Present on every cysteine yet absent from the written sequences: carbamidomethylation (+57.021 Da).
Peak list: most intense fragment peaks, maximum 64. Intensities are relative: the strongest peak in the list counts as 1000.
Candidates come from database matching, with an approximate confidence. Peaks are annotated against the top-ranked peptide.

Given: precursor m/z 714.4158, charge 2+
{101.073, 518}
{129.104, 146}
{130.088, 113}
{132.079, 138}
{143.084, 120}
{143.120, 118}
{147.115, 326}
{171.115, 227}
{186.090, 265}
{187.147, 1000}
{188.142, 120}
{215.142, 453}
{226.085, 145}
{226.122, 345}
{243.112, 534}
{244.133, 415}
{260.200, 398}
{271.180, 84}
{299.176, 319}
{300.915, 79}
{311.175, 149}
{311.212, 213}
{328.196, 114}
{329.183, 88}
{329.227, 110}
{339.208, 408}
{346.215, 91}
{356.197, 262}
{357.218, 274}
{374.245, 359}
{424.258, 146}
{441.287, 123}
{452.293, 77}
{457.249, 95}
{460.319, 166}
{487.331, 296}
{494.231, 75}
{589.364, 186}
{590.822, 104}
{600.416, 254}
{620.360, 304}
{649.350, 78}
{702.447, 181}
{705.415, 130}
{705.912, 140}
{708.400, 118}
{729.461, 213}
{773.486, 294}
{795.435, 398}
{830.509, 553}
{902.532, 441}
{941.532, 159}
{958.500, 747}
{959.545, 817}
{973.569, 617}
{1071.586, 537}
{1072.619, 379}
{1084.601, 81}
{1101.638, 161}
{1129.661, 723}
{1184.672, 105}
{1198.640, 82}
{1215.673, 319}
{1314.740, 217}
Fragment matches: 101.073 (imm(Q)); 129.104 (y1-H2O); 130.088 (y1-NH3); 143.120 (a2); 147.115 (y1); 171.115 (b2); 243.112 (int(GQG)); 260.200 (y2); 271.180 (a3); 299.176 (b3); 356.197 (b4); 357.218 (y3-NH3); 374.245 (y3); 487.331 (y4); 600.416 (y5); 620.360 (y11-H2O 2+); 705.415 (parent-H2O 2+); 705.912 (parent-H2O 2+ iso1); 729.461 (y6); 830.509 (y7); 959.545 (y8); 1129.661 (y10); 1314.740 (y12)
Proposed peptide: IGQGLETELLNLK
Assignment confidence: 0.99
Chemical formula: C63H110N16O21
Theoretical neutral mass: 1426.8031 Da
Precursor mass error: +9.7 ppm
Bonds covered: 12 of 12
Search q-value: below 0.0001
Stretches of unproven order: none
Apparently also in the isolation window: TLNQAEALESILK [z=2] - 215.142 (b2); 457.249 (b4); 460.319 (y4); 589.364 (y5); 702.447 (y6); 773.486 (y7); 902.532 (y8); 973.569 (y9); 1215.673 (y11)

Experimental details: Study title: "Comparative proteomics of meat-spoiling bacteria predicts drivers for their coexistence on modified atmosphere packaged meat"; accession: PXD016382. Sample details: material: bacterial cells; medium: meat simulation medium; time: exponential growth phase. Proteolytic enzyme: trypsin. Which instrument and fragmentation? Q Exactive HF-X and HCD.